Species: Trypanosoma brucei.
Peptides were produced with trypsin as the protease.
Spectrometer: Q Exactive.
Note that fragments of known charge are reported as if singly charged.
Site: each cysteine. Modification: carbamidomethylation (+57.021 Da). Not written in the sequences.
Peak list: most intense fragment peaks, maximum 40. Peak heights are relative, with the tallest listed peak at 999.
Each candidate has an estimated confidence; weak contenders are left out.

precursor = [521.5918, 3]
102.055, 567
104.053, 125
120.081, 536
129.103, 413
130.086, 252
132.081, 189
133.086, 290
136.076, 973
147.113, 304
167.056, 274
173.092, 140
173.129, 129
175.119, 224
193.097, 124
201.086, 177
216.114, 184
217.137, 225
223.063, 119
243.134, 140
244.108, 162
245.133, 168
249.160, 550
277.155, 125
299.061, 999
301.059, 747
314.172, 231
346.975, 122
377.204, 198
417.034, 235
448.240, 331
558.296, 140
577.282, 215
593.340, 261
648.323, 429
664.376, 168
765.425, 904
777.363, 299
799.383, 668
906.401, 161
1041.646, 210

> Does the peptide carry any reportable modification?
Modifications to report: none.

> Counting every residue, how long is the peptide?
It has 14 residues.

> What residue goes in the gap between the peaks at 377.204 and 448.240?
Observed difference: 71.036. Matching residue: alanine (A). Residue mass: 71.037.

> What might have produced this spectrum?
MLLEAVEEAEATEK [99%]

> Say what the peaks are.
| m/z | ion |
|---|---|
| 102.055 | imm E |
| 104.053 | imm M |
| 129.103 | y1-H2O |
| 130.086 | y1-NH3 |
| 147.113 | y1 |
| 216.114 | y4-NH3++ |
| 217.137 | a2 |
| 245.133 | b2 |
| 314.172 | int LEA |
| 377.204 | y3 |
| 448.240 | y4 |
| 558.296 | b5 |
| 577.282 | y5 |
| 648.323 | y6 |
| 777.363 | y7 |
| 906.401 | y8 |